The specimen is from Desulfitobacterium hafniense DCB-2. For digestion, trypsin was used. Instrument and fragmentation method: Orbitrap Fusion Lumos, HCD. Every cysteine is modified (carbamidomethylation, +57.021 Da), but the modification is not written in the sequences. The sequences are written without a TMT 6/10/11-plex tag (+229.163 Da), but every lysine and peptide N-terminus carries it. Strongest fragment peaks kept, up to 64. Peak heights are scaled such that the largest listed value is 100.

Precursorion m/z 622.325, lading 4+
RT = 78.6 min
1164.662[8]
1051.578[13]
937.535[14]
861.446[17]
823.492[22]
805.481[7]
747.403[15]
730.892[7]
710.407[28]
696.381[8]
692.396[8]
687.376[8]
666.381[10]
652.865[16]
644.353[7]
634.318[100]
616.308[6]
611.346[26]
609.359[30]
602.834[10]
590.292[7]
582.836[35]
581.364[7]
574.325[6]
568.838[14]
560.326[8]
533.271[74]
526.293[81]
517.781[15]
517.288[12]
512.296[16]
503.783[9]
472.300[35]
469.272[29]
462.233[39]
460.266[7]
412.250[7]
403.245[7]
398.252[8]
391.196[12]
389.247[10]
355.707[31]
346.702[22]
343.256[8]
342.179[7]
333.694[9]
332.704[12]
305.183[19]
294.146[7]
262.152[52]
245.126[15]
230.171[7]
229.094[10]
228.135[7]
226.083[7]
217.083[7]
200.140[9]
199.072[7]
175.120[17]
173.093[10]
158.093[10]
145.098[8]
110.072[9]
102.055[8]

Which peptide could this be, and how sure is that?
* LEHTINNLGTSSENLTAAESR (prob. 0.99)

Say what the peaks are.
634.318 -> y6, 526.293 -> b7++, 533.271 -> y5, 262.152 -> y2, 462.233 -> y4, 472.300 -> b2, 582.836 -> b8++, 355.707 -> b4++, 609.359 -> b3, 469.272 -> b6++, 710.407 -> b4, 611.346 -> b9++, 823.492 -> b5, 346.702 -> b4-H2O++, 305.183 -> b3++, 175.120 -> y1, 861.446 -> y8, 652.865 -> b10-H2O++, 747.403 -> y7, 517.781 -> b7-NH3++, 245.126 -> y2-NH3, 937.535 -> b6, 1051.578 -> b7, 517.288 -> b7-H2O++, 391.196 -> y3, 158.093 -> y1-NH3, 173.093 -> int(TA), 229.094 -> int(NN), 602.834 -> b9-NH3++, 200.140 -> int(IN-CO), 110.072 -> Imm-H, 343.256 -> b1, 145.098 -> int(TA-CO), 1164.662 -> b8, 692.396 -> b4-H2O, 102.055 -> Imm-E, 696.381 -> b11-H2O++, 217.083 -> int(SE), 199.072 -> int(SE-H2O), 342.179 -> int(INN), 460.266 -> b6-H2O++, 228.135 -> int(IN), 403.245 -> b5-H2O++, 581.364 -> a3, 412.250 -> b5++, 805.481 -> b5-H2O, 230.171 -> cleaved tag, 574.325 -> b8-NH3++, 616.308 -> y6-H2O

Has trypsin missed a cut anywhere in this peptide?
No missed cleavages.

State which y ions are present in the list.
y1, y2, y3, y4, y5, y6, y7 and y8.

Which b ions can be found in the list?
b1, b2, b3, b4, b5, b6, b7, b8 and b9.